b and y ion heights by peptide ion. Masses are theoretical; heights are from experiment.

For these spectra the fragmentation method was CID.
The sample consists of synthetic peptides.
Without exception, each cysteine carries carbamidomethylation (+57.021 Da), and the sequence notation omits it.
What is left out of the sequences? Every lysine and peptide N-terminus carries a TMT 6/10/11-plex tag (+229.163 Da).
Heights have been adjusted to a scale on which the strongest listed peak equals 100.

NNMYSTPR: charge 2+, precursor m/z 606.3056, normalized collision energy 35
175.119 8 y1
230.629 25 y4 2+
272.172 24 y2
312.161 4 y5 2+
344.213 24 b1
373.219 6 y3
377.681 3 y6 2+
458.256 39 b2
460.251 18 y4
589.297 100 b3
623.315 28 y5
752.360 62 b4
754.355 32 y6
839.392 48 b5
868.398 30 y7
940.440 75 b6
1037.492 13 b7

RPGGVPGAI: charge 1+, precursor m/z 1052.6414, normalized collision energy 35
357.213 49 y4
386.271 90 b1
456.282 2 y5
483.324 3 b2
540.346 7 b3
570.325 1 y7
597.367 39 b4
667.377 100 y8
696.435 84 b5
793.488 5 b6
850.510 35 b7
921.547 69 b8

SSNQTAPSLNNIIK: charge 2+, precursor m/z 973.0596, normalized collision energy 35
317.202 3 b1
376.276 29 y1
404.234 2 b2
489.360 19 y2
518.277 8 b3
602.444 10 y3
646.336 18 b4
716.487 7 y4
747.383 31 b5
814.962 1 y13 2+
818.421 77 b6
830.530 14 y5
915.473 4 b7
943.614 6 y6
1002.505 6 b8
1030.646 4 y7
1115.589 8 b9
1127.699 100 y8
1198.736 21 y9
1229.632 4 b10
1299.783 13 y10
1343.675 7 b11
1427.842 4 y11
1456.759 17 b12
1541.885 4 y12
1569.843 17 b13
1628.917 1 y13

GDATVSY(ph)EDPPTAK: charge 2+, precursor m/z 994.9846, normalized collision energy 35
376.276 2 y1
402.219 5 b2
447.313 2 y2
473.256 1 b3
548.361 3 y3
574.303 2 b4
645.413 3 y4
673.372 4 b5
742.466 100 y5
760.404 1 b6
857.493 1 y6
1132.476 2 b8
1229.565 13 y8
1247.503 80 b9
1316.597 2 y9
1587.750 1 y12

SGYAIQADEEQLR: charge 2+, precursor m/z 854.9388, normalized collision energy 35
288.203 2 y2
317.202 5 b1
374.224 7 b2
416.262 12 y3
537.287 25 b3
545.304 21 y4
608.324 42 b4
674.347 100 y5
721.408 43 b5
789.374 9 y6
849.467 6 b6
860.411 7 y7
920.504 15 b7
988.469 23 y8
1035.531 85 b8
1101.553 21 y9
1164.573 19 b9
1172.591 21 y10
1293.616 18 b10
1335.654 5 y11
1392.675 13 y12
1421.675 9 b11
1534.759 10 b12

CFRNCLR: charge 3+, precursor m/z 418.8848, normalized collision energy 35
175.119 33 y1
281.642 2 y4 2+
288.203 17 y2
347.189 30 b3 2+
359.693 4 y5 2+
390.201 51 b1
404.210 31 b4 2+
433.227 13 y6 2+
448.234 26 y3
484.226 100 b5 2+
537.269 23 b2
540.768 81 b6 2+
562.277 49 y4
693.370 1 b3
967.444 1 b5

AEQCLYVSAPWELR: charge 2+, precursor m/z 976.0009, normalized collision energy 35
288.203 11 y2
301.207 9 b1
417.246 3 y3
429.727 2 y7 2+
430.250 32 b2
558.308 27 b3
603.325 4 y4
700.378 67 y5
718.339 52 b4
771.415 34 y6
831.423 71 b5
858.447 85 y7
957.515 43 y8
994.487 87 b6
1093.555 86 b7
1120.579 67 y9
1180.587 47 b8
1233.663 100 y10
1251.624 41 b9
1348.677 2 b10
1393.693 36 y11
1521.752 32 y12
1534.756 3 b11
1650.794 22 y13
1663.799 19 b12
1776.883 12 b13

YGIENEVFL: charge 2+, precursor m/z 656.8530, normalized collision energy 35
279.170 39 y2
378.239 2 y3
563.339 2 b3
621.324 5 y5
692.382 2 b4
750.367 1 y6
806.425 1 b5
935.467 13 b6
1034.536 100 b7
1181.604 4 b8

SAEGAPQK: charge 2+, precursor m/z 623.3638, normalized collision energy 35
317.202 12 b1
365.226 2 y5 2+
376.276 22 y1
388.239 11 b2
429.748 2 y6 2+
504.334 13 y2
517.282 51 b3
574.303 38 b4
601.387 100 y3
645.341 59 b5
672.424 9 y4
729.446 44 y5
742.393 3 b6
858.488 15 y6
870.452 11 b7
929.525 12 y7

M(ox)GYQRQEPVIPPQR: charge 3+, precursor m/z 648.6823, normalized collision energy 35
249.145 2 y4 2+
305.687 1 y5 2+
377.206 2 b1
400.230 3 y3
403.748 3 y7 2+
441.229 15 b5 2+
497.283 22 y4
505.258 6 b6 2+
532.298 1 y9 2+
569.779 100 b7 2+
597.290 7 b3
610.367 10 y5
618.306 43 b8 2+
667.840 8 b9 2+
674.378 2 y11 2+
709.436 1 y6
724.382 46 b10 2+
725.349 15 b4
755.910 3 y12 2+
772.908 5 b11 2+
784.421 16 y13 2+
806.488 81 y7
821.435 3 b12 2+
885.464 26 b13 2+
935.531 3 y8
1063.589 6 y9
1138.551 3 b7
1447.756 2 b10

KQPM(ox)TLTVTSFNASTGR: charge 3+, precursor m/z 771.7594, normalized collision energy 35
358.247 20 b2 2+
530.815 20 b5 2+
587.428 80 b1
605.300 60 y6
637.881 60 b7 2+
687.415 80 b8 2+
715.487 40 b2
737.939 40 b9 2+
752.369 60 y7
839.401 40 y8
940.448 100 y9
1039.517 40 y10
1140.564 60 y11

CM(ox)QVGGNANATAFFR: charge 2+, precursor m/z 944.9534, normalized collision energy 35
322.187 7 y2
390.201 34 b1
469.256 10 y3
506.254 3 y9 2+
537.236 10 b2
540.293 14 y4
641.341 17 y5
665.295 17 b3
712.378 13 y6
750.357 3 y14 2+
764.363 34 b4
821.385 10 b5
826.421 18 y7
878.406 13 b6
897.458 17 y8
992.449 10 b7
1011.501 8 y9
1063.486 8 b8
1068.522 20 y10
1125.544 100 y11
1177.529 8 b9
1224.612 34 y12
1248.566 7 b10
1349.614 7 b11
1352.671 17 y13
1420.651 8 b12
1499.706 6 y14
1567.719 6 b13
1714.788 8 b14